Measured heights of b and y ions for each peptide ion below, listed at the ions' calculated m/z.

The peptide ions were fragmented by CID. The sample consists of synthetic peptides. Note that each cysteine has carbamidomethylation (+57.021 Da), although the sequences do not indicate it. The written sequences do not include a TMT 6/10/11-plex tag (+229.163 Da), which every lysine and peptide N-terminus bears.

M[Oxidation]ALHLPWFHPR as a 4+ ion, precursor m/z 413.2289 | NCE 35
(175.119, 28) <y(1)>
(205.119, 12) <y(3)++>
(248.131, 44) <y(5)+++>
(272.172, 92) <y(2)>
(318.177, 16) <y(7)+++>
(349.696, 72) <b(4)++>
(363.863, 48) <y(8)+++>
(371.693, 8) <y(5)++>
(377.206, 16) <b(1)>
(420.219, 44) <y(6)++>
(448.243, 32) <b(2)>
(454.765, 8) <b(6)++>
(460.248, 100) <b(9)+++>
(476.761, 48) <y(7)++>
(545.291, 36) <y(8)++>
(547.805, 36) <b(7)++>
(556.299, 28) <y(4)>
(561.327, 24) <b(3)>
(621.339, 60) <b(8)++>
(698.386, 4) <b(4)>
(742.378, 8) <y(5)>
(811.470, 8) <b(5)>
(839.431, 20) <y(6)>

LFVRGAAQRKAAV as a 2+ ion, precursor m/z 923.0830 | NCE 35
(343.254, 7) <b(1)>
(490.323, 10) <b(2)>
(589.391, 5) <b(3)>
(614.877, 2) <b(9)++>
(617.418, 17) <y(4)>
(678.425, 5) <y(11)++>
(745.492, 17) <b(4)>
(751.959, 10) <y(12)++>
(773.519, 5) <y(5)>
(793.506, 10) <b(10)++>
(802.514, 5) <b(5)>
(829.025, 22) <b(11)++>
(864.544, 90) <b(12)++>
(873.551, 100) <b(6)>
(901.578, 27) <y(6)>
(1043.652, 2) <y(8)>
(1072.646, 2) <b(8)>
(1100.674, 24) <y(9)>
(1228.748, 10) <b(9)>

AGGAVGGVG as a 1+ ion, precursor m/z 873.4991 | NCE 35
(301.207, 21) <b(1)>
(358.229, 38) <b(2)>
(388.219, 5) <y(5)>
(415.250, 38) <b(3)>
(459.256, 37) <y(6)>
(486.287, 100) <b(4)>
(516.278, 2) <y(7)>
(573.299, 10) <y(8)>
(585.356, 69) <b(5)>
(642.377, 54) <b(6)>
(699.399, 55) <b(7)>
(798.467, 31) <b(8)>

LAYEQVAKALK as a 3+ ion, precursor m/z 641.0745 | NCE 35
(188.642, 3) <y(1)++>
(343.254, 41) <b(1)>
(376.276, 59) <y(1)>
(414.291, 38) <b(2)>
(459.331, 40) <y(4)++>
(489.360, 41) <y(2)>
(494.850, 72) <y(5)++>
(544.384, 32) <y(6)++>
(560.397, 64) <y(3)>
(577.355, 31) <b(3)>
(608.413, 49) <y(7)++>
(672.934, 28) <y(8)++>
(681.413, 67) <b(8)++>
(706.397, 47) <b(4)>
(716.932, 55) <b(9)++>
(754.466, 47) <y(9)++>
(773.474, 69) <b(10)++>
(789.985, 100) <y(10)++>
(834.456, 42) <b(5)>
(917.655, 16) <y(4)>
(933.524, 30) <b(6)>
(988.692, 22) <y(5)>
(1004.561, 16) <b(7)>
(1087.760, 6) <y(6)>
(1215.819, 2) <y(7)>
(1361.819, 2) <b(8)>

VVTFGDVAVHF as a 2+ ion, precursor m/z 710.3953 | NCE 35
(286.663, 1) <y(5)++>
(303.145, 43) <y(2)>
(329.239, 5) <b(1)>
(402.214, 7) <y(3)>
(428.307, 6) <b(2)>
(473.251, 5) <y(4)>
(529.355, 5) <b(3)>
(572.319, 23) <y(5)>
(627.856, 100) <b(10)++>
(676.423, 5) <b(4)>
(687.346, 6) <y(6)>

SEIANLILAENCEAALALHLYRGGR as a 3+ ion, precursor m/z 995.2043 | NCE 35
(289.162, 6) <y(3)>
(317.202, 9) <b(1)>
(361.209, 6) <y(6)++>
(445.263, 9) <y(4)>
(446.245, 36) <b(2)>
(521.799, 6) <y(9)++>
(559.329, 24) <b(3)>
(578.341, 12) <y(10)++>
(608.326, 12) <y(5)>
(613.859, 6) <y(11)++>
(630.366, 27) <b(4)>
(649.378, 48) <y(12)++>
(713.899, 27) <y(13)++>
(721.410, 21) <y(6)>
(744.409, 45) <b(5)>
(793.915, 21) <y(14)++>
(850.936, 100) <y(15)++>
(857.493, 79) <b(6)>
(858.469, 45) <y(7)>
(915.457, 21) <y(16)++>
(950.976, 67) <y(17)++>
(970.577, 88) <b(7)>
(971.553, 52) <y(8)>
(1007.518, 61) <y(18)++>
(1042.590, 12) <y(9)>
(1064.060, 45) <y(19)++>
(1083.661, 73) <b(8)>
(1120.602, 48) <y(20)++>
(1132.101, 15) <b(19)++>
(1154.698, 27) <b(9)>
(1155.675, 33) <y(10)>
(1177.624, 45) <y(21)++>
(1188.643, 21) <b(20)++>
(1213.142, 88) <y(22)++>
(1226.712, 12) <y(11)>
(1270.175, 97) <b(21)++>
(1283.741, 33) <b(10)>
(1297.749, 9) <y(12)>
(1334.205, 21) <y(24)++>
(1348.226, 21) <b(22)++>
(1376.736, 39) <b(23)++>
(1397.784, 18) <b(11)>
(1405.247, 85) <b(24)++>
(1426.791, 15) <y(13)>
(1557.814, 3) <b(12)>
(1686.857, 9) <b(13)>
(1700.865, 6) <y(15)>
(1757.894, 3) <b(14)>
(1829.907, 6) <y(16)>

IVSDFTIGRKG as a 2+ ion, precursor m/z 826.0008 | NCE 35
(343.254, 26) <b(1)>
(433.297, 7) <y(2)>
(442.323, 15) <b(2)>
(504.314, 45) <y(7)++>
(529.355, 6) <b(3)>
(561.827, 2) <y(8)++>
(589.398, 3) <y(3)>
(605.343, 3) <y(9)++>
(609.856, 4) <b(9)++>
(644.382, 94) <b(4)>
(646.420, 17) <y(4)>
(654.877, 4) <y(10)++>
(759.504, 13) <y(5)>
(788.485, 26) <b(10)++>
(791.450, 8) <b(5)>
(860.552, 9) <y(6)>
(892.498, 8) <b(6)>
(1005.582, 5) <b(7)>
(1007.620, 100) <y(7)>
(1062.603, 4) <b(8)>
(1122.647, 8) <y(8)>
(1209.679, 27) <y(9)>
(1218.704, 5) <b(9)>
(1308.747, 37) <y(10)>

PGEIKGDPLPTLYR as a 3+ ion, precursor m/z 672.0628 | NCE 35
(492.318, 2) <b(5)++>
(513.287, 3) <b(3)>
(520.829, 1) <b(6)++>
(578.342, 100) <b(7)++>
(626.371, 1) <b(4)>
(649.367, 2) <y(5)>
(683.411, 5) <b(9)++>
(751.451, 4) <y(11)++>
(782.461, 2) <b(11)++>
(839.003, 3) <b(12)++>
(844.483, 1) <y(13)++>
(859.504, 50) <y(7)>
(920.535, 3) <b(13)++>

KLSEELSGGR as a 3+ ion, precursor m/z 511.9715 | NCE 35
(175.119, 8) <y(1)>
(188.601, 2) <y(4)++>
(289.162, 4) <y(3)>
(294.218, 24) <b(1)++>
(350.760, 16) <b(2)++>
(374.185, 6) <y(7)++>
(376.194, 14) <y(4)>
(394.276, 22) <b(3)++>
(417.701, 4) <y(8)++>
(458.797, 55) <b(4)++>
(474.243, 35) <y(9)++>
(489.278, 47) <y(5)>
(523.318, 100) <b(5)++>
(579.860, 31) <b(6)++>
(587.428, 6) <b(1)>
(618.321, 27) <y(6)>
(623.376, 41) <b(7)++>
(651.887, 39) <b(8)++>
(680.398, 57) <b(9)++>
(700.512, 6) <b(2)>
(747.363, 12) <y(7)>
(834.395, 18) <y(8)>
(947.479, 12) <y(9)>

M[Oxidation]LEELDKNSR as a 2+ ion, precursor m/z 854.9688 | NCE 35
(376.194, 2) <y(3)>
(377.206, 4) <b(1)>
(490.290, 2) <b(2)>
(545.806, 3) <y(7)++>
(619.332, 7) <b(3)>
(666.870, 5) <y(9)++>
(724.397, 2) <b(8)++>
(733.452, 100) <y(4)>
(748.375, 9) <b(4)>
(767.913, 3) <b(9)++>
(848.479, 4) <y(5)>
(861.459, 2) <b(5)>
(961.563, 13) <y(6)>
(976.486, 57) <b(6)>
(1090.605, 13) <y(7)>
(1219.648, 4) <y(8)>
(1332.732, 8) <y(9)>
(1333.744, 5) <b(7)>
(1534.819, 3) <b(9)>

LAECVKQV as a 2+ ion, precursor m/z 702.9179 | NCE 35
(343.254, 27) <b(1)>
(414.291, 17) <b(2)>
(431.755, 1) <y(5)++>
(543.334, 31) <b(3)>
(580.349, 72) <b(6)++>
(603.403, 27) <y(3)>
(644.378, 100) <b(7)++>
(802.433, 14) <b(5)>
(862.502, 32) <y(5)>
(991.544, 21) <y(6)>
(1062.582, 50) <y(7)>
(1159.691, 3) <b(6)>

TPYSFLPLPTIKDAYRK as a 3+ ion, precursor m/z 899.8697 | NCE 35
(331.218, 14) <b(1)>
(348.224, 2) <y(3)++>
(376.276, 8) <y(1)>
(383.742, 8) <y(4)++>
(532.377, 2) <y(2)>
(591.334, 4) <b(3)>
(619.885, 2) <y(6)++>
(676.427, 3) <y(7)++>
(678.366, 8) <b(4)>
(695.440, 1) <y(3)>
(726.951, 1) <y(8)++>
(766.477, 34) <y(4)>
(775.477, 41) <y(9)++>
(825.434, 16) <b(5)>
(832.019, 4) <y(10)++>
(880.545, 33) <y(11)++>
(881.504, 42) <y(5)>
(909.052, 3) <b(12)++>
(937.087, 24) <y(12)++>
(938.518, 25) <b(6)>
(966.566, 26) <b(13)++>
(1002.085, 2) <b(14)++>
(1010.622, 17) <y(13)++>
(1035.571, 2) <b(7)>
(1054.138, 22) <y(14)++>
(1083.616, 2) <b(15)++>
(1135.669, 4) <y(15)++>
(1148.655, 7) <b(8)>
(1161.667, 12) <b(16)++>
(1184.196, 100) <y(16)++>
(1238.762, 4) <y(6)>
(1351.846, 1) <y(7)>
(1452.894, 1) <y(8)>
(1549.947, 13) <y(9)>
(1663.031, 1) <y(10)>
(1760.083, 14) <y(11)>
(1932.125, 3) <b(13)>

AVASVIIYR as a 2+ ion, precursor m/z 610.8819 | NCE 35
(175.119, 7) <y(1)>
(301.207, 39) <b(1)>
(338.182, 7) <y(2)>
(400.276, 28) <b(2)>
(451.266, 7) <y(3)>
(471.313, 18) <b(3)>
(558.345, 18) <b(4)>
(564.350, 8) <y(4)>
(657.413, 68) <b(5)>
(663.419, 7) <y(5)>
(750.451, 25) <y(6)>
(770.497, 100) <b(6)>
(821.488, 56) <y(7)>
(883.581, 67) <b(7)>
(920.556, 57) <y(8)>
(1046.645, 18) <b(8)>

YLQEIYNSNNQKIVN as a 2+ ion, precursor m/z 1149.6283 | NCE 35
(393.234, 6) <b(1)>
(506.318, 9) <b(2)>
(634.376, 12) <b(3)>
(763.419, 24) <b(4)>
(977.525, 100) <b(12)++>
(1058.616, 3) <y(7)>
(1083.602, 56) <b(14)++>
(1259.691, 6) <y(9)>
(1535.838, 12) <y(11)>
(1664.880, 6) <y(12)>
(1792.939, 3) <y(13)>